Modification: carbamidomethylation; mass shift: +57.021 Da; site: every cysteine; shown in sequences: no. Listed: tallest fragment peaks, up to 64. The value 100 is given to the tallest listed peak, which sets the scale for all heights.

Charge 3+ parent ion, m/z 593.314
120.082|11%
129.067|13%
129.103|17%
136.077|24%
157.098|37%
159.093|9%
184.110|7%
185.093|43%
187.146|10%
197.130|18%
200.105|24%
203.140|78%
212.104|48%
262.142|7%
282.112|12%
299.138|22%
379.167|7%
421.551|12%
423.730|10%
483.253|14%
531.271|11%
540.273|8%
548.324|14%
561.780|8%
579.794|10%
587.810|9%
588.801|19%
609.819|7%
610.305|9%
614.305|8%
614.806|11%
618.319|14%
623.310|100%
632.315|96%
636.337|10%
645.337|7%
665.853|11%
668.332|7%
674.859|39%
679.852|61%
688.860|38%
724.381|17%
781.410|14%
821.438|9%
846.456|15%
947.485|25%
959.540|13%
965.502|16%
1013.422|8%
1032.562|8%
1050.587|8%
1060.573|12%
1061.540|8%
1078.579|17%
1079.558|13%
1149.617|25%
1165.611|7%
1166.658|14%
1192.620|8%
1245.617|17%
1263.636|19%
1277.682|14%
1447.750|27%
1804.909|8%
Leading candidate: SPNPSLLHLCGSLAQLA [almost certain]
PTMs: only the fixed ones; Monoisotopic mass: 1776.9193 Da; Bond coverage: 9 of 16; Precursor neutral mass: 1776.920 Da; Termini: one end was not made by the enzyme
Fragment assignments:
120.082|11% [?]
129.067|13% [?]
129.103|17% [?]
136.077|24% [?]
157.098|37% [a2]
159.093|9% [?]
184.110|7% [internal-PN-CO]
185.093|43% [b2]
187.146|10% [?]
197.130|18% [?]
200.105|24% [internal-AQ]
203.140|78% [y2]
212.104|48% [internal-PN]
262.142|7% [?]
282.112|12% [b3-NH3]
299.138|22% [b3]
379.167|7% [b4-NH3]
421.551|12% [?]
423.730|10% [b8^2+]
483.253|14% [?]
531.271|11% [?]
540.273|8% [?]
548.324|14% [internal-PSLLH]
561.780|8% [?]
579.794|10% [b11-H2O^2+]
587.810|9% [?]
588.801|19% [b11^2+]
609.819|7% [?]
610.305|9% [?]
614.305|8% [?]
614.806|11% [?]
618.319|14% [?]
623.310|100% [b12-H2O^2+]
632.315|96% [b12^2+]
636.337|10% [?]
645.337|7% [?]
665.853|11% [?]
668.332|7% [?]
674.859|39% [?]
679.852|61% [b13-H2O^2+]
688.860|38% [b13^2+]
724.381|17% [b14^2+]
781.410|14% [?]
821.438|9% [?]
846.456|15% [b8]
947.485|25% [?]
959.540|13% [b9]
965.502|16% [?]
1013.422|8% [?]
1032.562|8% [?]
1050.587|8% [?]
1060.573|12% [?]
1061.540|8% [?]
1078.579|17% [?]
1079.558|13% [?]
1149.617|25% [?]
1165.611|7% [y11-NH3]
1166.658|14% [?]
1192.620|8% [?]
1245.617|17% [b12-H2O]
1263.636|19% [b12]
1277.682|14% [?]
1447.750|27% [b14]
1804.909|8% [?]

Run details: The protease here was trypsin. Instrument: Orbitrap Exploris 480; fragmentation: HCD.